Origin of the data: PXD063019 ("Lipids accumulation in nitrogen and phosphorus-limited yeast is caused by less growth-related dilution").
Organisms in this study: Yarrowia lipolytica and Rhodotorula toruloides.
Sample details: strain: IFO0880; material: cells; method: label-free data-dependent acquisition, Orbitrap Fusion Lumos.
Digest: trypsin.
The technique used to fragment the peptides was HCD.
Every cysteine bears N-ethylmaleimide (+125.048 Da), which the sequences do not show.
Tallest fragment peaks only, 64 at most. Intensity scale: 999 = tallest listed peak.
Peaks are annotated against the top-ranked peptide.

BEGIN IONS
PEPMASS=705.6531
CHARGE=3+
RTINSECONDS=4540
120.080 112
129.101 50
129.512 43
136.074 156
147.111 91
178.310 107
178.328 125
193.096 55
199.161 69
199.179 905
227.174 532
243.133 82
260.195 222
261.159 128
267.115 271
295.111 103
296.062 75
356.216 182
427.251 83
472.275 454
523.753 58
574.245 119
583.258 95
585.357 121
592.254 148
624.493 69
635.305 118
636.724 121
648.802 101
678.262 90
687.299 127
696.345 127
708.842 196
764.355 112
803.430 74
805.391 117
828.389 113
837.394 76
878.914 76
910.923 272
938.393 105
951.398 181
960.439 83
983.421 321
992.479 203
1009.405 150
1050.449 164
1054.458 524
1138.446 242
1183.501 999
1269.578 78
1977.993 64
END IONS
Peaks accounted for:
y5: 764.355
y10^2+: 635.305
y11^2+: 708.842
y13^2+: 837.394
y14^2+: 910.923
b2: 295.111
y13-CH4SO^2+: 805.391
y13-H2O^2+: 828.389
a2: 267.115
F immonium: 120.080
Y immonium: 136.074
Best match: MYFEQFGPITHCTIM[+15.9949]R (confidence 0.90)
Mods: oxidation on M15
Calculated monoisotopic mass: 2113.9424 Da
Explained intensity: 18%
Cleavages seen: 5 of 15
Neutral mass: 2113.937 Da